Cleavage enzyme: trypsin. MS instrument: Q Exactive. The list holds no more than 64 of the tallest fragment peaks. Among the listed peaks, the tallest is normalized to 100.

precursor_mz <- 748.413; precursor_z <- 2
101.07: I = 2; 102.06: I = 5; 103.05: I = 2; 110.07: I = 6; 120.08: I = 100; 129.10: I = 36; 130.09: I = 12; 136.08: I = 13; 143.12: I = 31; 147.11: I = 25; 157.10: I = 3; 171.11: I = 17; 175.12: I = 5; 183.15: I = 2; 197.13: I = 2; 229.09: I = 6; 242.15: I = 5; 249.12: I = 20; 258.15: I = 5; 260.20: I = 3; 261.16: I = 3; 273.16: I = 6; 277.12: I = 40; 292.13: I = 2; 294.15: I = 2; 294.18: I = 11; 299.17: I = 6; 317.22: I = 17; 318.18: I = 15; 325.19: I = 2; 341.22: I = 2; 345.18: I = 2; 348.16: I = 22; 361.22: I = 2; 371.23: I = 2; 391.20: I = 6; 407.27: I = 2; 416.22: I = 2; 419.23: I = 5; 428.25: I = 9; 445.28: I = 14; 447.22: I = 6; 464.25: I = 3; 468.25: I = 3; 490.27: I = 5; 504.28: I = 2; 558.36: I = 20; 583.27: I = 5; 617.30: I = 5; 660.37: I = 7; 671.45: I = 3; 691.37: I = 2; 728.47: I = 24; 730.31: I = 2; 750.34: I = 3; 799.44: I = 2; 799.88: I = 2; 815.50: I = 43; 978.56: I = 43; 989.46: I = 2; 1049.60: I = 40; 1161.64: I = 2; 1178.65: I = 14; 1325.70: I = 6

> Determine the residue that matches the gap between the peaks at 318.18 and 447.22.
Between the peaks lies a gap of 129.04, matching glutamate (E), for which the residue mass is 129.04.

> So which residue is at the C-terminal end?
The residue is lysine (K).

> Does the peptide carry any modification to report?
None.

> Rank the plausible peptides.
* GIFEAYSGILQGIK 0.99

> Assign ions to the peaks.
ion	m/z
y1	147.11
y2	260.20
y3	317.22
y4	445.28
y5	558.36
y6	671.45
y7	728.47
y8	815.50
y9	978.56
y10	1049.60
y11	1178.65
b2	171.11
b3	318.18
b4	447.22
y1-H2O	129.10
y1-NH3	130.09
y4-NH3	428.25
b7-H2O	750.34
a2	143.12
a4	419.23
internal LQ	242.15
internal FE-CO	249.12
internal SGI	258.15
internal IF	261.16
internal FE	277.12
internal LQG	299.17
internal FEA	348.16
imm. Q	101.07
imm. E	102.06
imm. F	120.08
imm. Y	136.08

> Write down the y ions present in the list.
y1, y2, y3, y4, y5, y6, y7, y8, y9, y10 and y11.

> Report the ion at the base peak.
What appears at m/z 120.08 is imm. F, namely the immonium ion of phenylalanine.

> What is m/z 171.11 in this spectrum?
Peak m/z 171.11 -> b2: the first 2 residues (GI), charge 1+.

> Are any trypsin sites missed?
Missed cleavages: none.